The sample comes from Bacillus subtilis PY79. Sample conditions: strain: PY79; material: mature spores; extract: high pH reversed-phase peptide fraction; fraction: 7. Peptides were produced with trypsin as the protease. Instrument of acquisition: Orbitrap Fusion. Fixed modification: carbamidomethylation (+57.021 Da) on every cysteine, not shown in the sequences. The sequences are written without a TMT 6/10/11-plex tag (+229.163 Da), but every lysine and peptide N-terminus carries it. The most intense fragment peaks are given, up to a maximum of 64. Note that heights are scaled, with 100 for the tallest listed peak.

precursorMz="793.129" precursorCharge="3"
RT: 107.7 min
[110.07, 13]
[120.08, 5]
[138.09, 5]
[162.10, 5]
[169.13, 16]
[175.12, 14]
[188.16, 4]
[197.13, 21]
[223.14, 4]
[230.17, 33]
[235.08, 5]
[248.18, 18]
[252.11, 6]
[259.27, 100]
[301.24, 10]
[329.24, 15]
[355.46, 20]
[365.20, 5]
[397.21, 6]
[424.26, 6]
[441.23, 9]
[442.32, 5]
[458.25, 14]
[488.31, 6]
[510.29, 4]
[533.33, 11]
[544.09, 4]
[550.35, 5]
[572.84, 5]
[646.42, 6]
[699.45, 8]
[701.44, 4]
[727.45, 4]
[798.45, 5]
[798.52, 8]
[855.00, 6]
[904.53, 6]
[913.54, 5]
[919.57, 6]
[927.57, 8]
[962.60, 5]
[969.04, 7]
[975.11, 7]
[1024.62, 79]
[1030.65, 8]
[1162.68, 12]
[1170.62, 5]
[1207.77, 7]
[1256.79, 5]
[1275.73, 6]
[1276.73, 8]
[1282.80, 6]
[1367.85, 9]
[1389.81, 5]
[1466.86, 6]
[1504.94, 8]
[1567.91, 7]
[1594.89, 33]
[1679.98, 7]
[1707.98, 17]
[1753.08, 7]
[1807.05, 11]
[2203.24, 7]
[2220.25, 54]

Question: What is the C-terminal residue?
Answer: Arginine (R)

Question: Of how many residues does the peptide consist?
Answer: The peptide is 16 residues long.

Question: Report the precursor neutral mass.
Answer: Subtract 1.00728 from the m/z and multiply the result by 3: 2376.365 Da.

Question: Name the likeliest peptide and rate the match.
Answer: VLGFFGKEEELVIPWR
Probability correct: 99%

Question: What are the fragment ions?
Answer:
120.08 immonium F
175.12 y1
230.17 cleaved tag
301.24 a1
329.24 b1
441.23 y3-NH3
442.32 b2
458.25 y3
646.42 b4
1170.62 y9
1207.77 b7
1594.89 b10
1679.98 a11
1707.98 b11
1807.05 b12